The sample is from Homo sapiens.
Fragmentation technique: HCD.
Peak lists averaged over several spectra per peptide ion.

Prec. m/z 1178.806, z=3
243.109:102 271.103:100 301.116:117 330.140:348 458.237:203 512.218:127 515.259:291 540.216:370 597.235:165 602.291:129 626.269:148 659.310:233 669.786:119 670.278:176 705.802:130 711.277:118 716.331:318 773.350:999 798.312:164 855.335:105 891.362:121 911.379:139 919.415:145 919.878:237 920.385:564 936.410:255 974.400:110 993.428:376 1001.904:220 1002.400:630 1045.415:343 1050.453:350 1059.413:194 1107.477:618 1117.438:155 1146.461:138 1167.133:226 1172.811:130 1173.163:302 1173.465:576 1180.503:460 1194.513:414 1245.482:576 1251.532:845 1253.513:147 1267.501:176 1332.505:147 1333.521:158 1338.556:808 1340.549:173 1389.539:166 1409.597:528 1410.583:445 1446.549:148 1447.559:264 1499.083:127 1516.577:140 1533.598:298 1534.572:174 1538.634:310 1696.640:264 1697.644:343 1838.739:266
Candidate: GGSGGSHGGGSGFGGESGGSYGGGEEASGSGGGYGGGSGKSSH
Conf.: 0.99
Alternative assignments: none in contention
Modifications: none
Backbone bonds with an ion: 31 of 42
Protein: Keratin, type I cytoskeletal 9 (KRT9, P35527)
Species: Homo sapiens
Order not shown by the fragments: G1-H7, G15-E16, G23-E25, S42-H43
Assignments:
m/z 243.109: y2
m/z 330.140: y3
m/z 458.237: y4
m/z 515.259: y5
m/z 602.291: y6
m/z 659.310: y7
m/z 716.331: y8
m/z 773.350: y9
m/z 936.410: y10
m/z 993.428: y11
m/z 1050.453: y12
m/z 1107.477: y13
m/z 1194.513: y14
m/z 1251.532: y15
m/z 626.269: y15^2
m/z 1338.556: y16
m/z 669.786: y16^2
m/z 1409.597: y17
m/z 1538.634: y18
m/z 891.362: y21^2
m/z 1838.739: y22
m/z 919.878: y22^2
m/z 1340.549: y31^2
m/z 540.216: b7
m/z 597.235: b8
m/z 711.277: b10
m/z 798.312: b11
m/z 855.335: b12
m/z 1002.400: b13
m/z 1059.413: b14
m/z 1245.482: b16
m/z 1332.505: b17
m/z 1389.539: b18
m/z 1446.549: b19
m/z 1533.598: b20
m/z 1696.640: b21
m/z 911.379: y22-17^2
m/z 512.218: a7
m/z 974.400: a13
m/z 1172.811: prec-18^3
m/z 301.116: int(GGGE)
m/z 670.278: y16^2 M+1
m/z 1173.163: prec-18^3 M+1
m/z 1333.521: b17 M+1
m/z 1410.583: y17 M+1
m/z 1697.644: b21 M+1